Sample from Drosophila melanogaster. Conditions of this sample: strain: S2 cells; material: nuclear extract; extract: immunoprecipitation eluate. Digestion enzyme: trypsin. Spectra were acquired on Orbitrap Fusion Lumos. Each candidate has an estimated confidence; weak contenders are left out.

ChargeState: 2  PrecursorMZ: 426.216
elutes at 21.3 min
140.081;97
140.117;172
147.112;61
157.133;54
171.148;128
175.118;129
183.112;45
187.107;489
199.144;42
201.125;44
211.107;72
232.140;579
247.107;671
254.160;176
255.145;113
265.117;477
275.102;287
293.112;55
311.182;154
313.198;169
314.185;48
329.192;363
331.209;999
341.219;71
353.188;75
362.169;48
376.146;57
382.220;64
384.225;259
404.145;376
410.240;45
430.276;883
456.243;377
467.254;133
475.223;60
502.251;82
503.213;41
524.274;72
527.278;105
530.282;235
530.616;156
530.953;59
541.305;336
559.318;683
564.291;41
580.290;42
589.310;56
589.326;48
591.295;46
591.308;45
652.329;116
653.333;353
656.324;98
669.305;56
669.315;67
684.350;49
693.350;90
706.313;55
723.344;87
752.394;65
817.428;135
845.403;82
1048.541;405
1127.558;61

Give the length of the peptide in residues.
It has 7 residues.

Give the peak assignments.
{"175.118": "y1 +R", "232.140": "y2 +G", "331.209": "y3 +V", "430.276": "y4 +V", "559.318": "y5 +E", "293.112": "b2 +EY", "313.198": "y3-H2O", "314.185": "y3-NH3", "541.305": "y5-H2O", "275.102": "b2-H2O", "404.145": "b3-H2O", "503.213": "b4-H2O", "265.117": "a2", "171.148": "internal VV-CO", "199.144": "internal VV"}

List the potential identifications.
1) EYEVVGR (confidence 0.99)

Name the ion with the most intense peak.
m/z 331.209 is due to y3, that is, the last 3 residues (VGR), charge 1+.